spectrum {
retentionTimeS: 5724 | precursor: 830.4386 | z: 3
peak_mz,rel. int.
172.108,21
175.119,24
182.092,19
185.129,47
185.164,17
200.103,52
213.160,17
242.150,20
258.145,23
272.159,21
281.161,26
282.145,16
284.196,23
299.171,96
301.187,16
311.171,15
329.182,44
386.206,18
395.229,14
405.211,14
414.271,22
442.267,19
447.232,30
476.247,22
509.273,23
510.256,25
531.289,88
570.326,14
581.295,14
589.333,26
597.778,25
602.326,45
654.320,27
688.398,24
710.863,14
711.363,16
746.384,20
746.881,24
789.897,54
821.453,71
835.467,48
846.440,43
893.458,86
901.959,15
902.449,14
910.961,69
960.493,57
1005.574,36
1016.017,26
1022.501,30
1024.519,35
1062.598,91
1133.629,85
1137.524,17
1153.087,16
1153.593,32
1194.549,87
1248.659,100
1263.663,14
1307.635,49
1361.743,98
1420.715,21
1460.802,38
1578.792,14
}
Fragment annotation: y1+ +R = 175.119, y5+ = 531.289, y6+ +A = 602.326, y9+ +PGH = 893.458, y9++ = 447.232, y10+ +E = 1022.501, y11+ +D = 1137.524, y12+ +G = 1194.549, y12++ = 597.778, y13+ +L = 1307.635, y13++ = 654.320, y14+ +L = 1420.715, y14++ = 710.863, y15++ +A = 746.384, y16+ +S = 1578.792, y16++ = 789.897, y17++ +L = 846.440, y18++ +E = 910.961, y19++ +V = 960.493, y20++ +Q = 1024.519, y23++ +SGL = 1153.087, b2+ +IA = 185.129, b3+ +S = 272.159, b4+ +G = 329.182, b5+ +L = 442.267, b6+ +Q = 570.326, y18-H2O++ = 901.959, y18-NH3++ = 902.449, y20-NH3++ = 1016.017, b4-H2O+ = 311.171, a4+ = 301.187, a5+ = 414.271, LQ internal = 242.150, SGL internal = 258.145, LLG internal = 284.196, SGLQ internal = 386.206, y14++ isotope = 711.363, y15++ isotope = 746.881, y23++ isotope = 1153.593
Ranking: {"IASGLQVELSALLGDEPGHAPTTGR": "99%"}
Chemical formula: C107H177N31O37
Precursor error: +0.7 ppm
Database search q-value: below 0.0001
Observed mass: 2488.294 Da
Further peaks fit a co-eluting peptide: QAVLDAGGLFVLATER (2+), giving b2+ = 200.103, b3+ = 299.171, y3+ = 405.211, y4+ = 476.247, y5+ = 589.333, y6+ = 688.398, y7+ = 835.467, y9+ = 1005.574, y10+ = 1062.598, y11+ = 1133.629, y12+ = 1248.659, y13+ = 1361.743, y14+ = 1460.802

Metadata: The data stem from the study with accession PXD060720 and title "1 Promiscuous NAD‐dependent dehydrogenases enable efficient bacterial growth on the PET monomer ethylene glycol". Sample organism: Paracoccus denitrificans SD1. Experimental condition: material: cells. Peptides were produced with trypsin as the protease. The measurements used Orbitrap Exploris 480 as the mass spectrometer and HCD for fragmentation.